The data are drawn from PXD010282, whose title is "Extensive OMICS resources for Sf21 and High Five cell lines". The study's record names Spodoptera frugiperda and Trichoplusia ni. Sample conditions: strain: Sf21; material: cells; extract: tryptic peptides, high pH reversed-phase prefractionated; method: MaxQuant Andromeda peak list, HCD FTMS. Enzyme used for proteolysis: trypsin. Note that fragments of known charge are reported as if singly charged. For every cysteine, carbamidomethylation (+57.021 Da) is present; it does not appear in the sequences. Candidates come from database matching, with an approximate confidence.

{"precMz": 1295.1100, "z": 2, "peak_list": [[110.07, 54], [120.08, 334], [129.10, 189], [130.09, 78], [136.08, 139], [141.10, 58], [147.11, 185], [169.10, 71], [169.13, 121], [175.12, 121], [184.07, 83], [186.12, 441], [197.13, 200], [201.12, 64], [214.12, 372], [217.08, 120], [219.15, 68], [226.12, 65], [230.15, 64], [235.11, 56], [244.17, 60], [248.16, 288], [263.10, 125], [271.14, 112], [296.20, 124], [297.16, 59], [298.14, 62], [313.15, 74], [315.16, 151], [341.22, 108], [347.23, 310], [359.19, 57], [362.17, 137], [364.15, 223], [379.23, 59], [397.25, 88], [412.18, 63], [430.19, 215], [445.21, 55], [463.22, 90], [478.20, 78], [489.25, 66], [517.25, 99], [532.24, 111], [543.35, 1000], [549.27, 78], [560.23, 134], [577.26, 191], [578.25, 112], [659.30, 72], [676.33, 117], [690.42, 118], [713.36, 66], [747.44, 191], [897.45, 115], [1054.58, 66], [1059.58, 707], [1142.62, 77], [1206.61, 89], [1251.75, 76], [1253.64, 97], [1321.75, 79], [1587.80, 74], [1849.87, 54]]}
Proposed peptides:
1. NVTDFVDFDTTQM(+15.99)PSQGFPVVTK (prob. 99%)
Modified residues: oxidation on M13
Formula: C115H173N27O39S
Calculated mass: 2588.2105 Da
Backbone bonds with an ion: 13 of 22
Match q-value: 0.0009
Explained peaks:
imm(F): 120.08
y1-H2O: 129.10
y1-NH3: 130.09
y1: 147.11
int PV-CO: 169.13
a2: 186.12
int PV: 197.13
int VT: 201.12
b2: 214.12
int TD: 217.08
y2-H2O: 230.15
int DF-CO: 235.11
y2: 248.16
int DF: 263.10
int PVV: 296.20
b3-H2O: 297.16
b3-NH3: 298.14
int PSQ: 313.15
b3: 315.16
y3: 347.23
int DFV: 362.17
int TDF: 364.15
int PVVT: 397.25
b4-H2O: 412.18
b4: 430.19
int VTDF: 463.22
int TTQM(+15.99): 478.20
y5: 543.35
a5: 549.27
b5-NH3: 560.23
b5: 577.26
b6-NH3: 659.30
b6: 676.33
y6: 690.42
y7: 747.44
y10: 1059.58
y11-CH4SO: 1142.62
y11: 1206.61
y15-CH4SO: 1587.80